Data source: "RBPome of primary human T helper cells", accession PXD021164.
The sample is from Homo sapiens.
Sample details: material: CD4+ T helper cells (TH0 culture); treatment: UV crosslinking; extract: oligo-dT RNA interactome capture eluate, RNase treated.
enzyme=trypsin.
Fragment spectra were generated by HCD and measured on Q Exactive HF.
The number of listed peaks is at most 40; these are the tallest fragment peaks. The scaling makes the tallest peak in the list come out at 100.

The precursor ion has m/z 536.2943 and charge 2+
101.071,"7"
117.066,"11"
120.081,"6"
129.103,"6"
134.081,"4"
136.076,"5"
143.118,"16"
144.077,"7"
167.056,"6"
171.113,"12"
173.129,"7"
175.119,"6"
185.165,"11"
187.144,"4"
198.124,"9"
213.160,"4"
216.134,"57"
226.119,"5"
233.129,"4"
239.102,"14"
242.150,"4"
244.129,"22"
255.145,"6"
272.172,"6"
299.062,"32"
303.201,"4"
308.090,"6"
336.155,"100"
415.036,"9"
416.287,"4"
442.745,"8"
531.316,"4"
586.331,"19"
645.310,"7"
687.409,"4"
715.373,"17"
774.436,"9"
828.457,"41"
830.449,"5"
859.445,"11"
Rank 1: (cam)-SVLEGSGLPR
Posterior probability: 0.70
Measured neutral mass: 1070.574 Da
Fragment annotation:
216.134	a2
828.457	y8
244.129	b2
586.331	y6
715.373	y7
117.066	a1
175.119	y1
255.145	y2-NH3
272.172	y2
226.119	b2-H2O